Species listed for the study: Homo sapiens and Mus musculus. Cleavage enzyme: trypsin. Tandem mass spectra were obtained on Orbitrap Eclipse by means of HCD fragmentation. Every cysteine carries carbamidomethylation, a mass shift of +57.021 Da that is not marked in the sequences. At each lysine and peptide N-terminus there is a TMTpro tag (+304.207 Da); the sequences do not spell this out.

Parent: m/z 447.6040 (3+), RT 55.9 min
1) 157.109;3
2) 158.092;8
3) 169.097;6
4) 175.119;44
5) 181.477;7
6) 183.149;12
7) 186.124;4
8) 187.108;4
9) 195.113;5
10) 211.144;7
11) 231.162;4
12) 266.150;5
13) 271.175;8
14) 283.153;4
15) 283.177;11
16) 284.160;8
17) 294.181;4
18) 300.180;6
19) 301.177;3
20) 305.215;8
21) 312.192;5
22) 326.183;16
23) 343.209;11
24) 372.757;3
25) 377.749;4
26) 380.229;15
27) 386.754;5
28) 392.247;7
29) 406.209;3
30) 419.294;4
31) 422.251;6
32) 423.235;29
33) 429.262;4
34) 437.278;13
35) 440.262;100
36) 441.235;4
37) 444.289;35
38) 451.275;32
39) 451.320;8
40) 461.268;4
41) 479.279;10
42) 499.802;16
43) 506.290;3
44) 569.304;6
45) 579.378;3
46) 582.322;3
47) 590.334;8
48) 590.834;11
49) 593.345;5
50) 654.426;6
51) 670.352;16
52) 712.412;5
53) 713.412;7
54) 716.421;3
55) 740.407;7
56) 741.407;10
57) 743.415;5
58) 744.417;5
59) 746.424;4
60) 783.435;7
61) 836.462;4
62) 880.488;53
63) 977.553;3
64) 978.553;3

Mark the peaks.
y(1) +R at 175.119, y(3) +PA at 343.209, y(4) +P at 440.262, y(5) +E at 569.304, y(6) +T at 670.352, y(7) +L at 783.435, y(8) +P at 880.488, b(1)^2 +R at 231.162, b(4)^2 +PLT at 386.754, b(5)^2 +E at 451.275, b(6)^2 +P at 499.802, y(1)-H2O at 157.109, y(1)-NH3 at 158.092, y(3)-NH3 at 326.183, y(4)-H2O at 422.251, y(4)-NH3 at 423.235, b(2)-NH3^2 at 271.175, b(3)-NH3 at 654.426, b(4)-H2O^2 at 377.749, internal-PA at 169.097, internal-PL-CO at 183.149, internal-PP at 195.113, internal-PL at 211.144, internal-PPA at 266.150, internal-PLT-H2O at 294.181, internal-PLT at 312.192, internal-PLTE at 441.235, cleaved tag at 305.215

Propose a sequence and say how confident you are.
RPLTEPPAR
Match confidence: firm, 99%
Could also be: n/a

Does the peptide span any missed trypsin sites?
None were missed.

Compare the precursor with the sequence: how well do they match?
m/z calculated: 447.6038. Resulting error: +0.4 ppm.

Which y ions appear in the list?
y1, y3, y4, y5, y6, y7 and y8.

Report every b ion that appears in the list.
b1, b4, b5 and b6.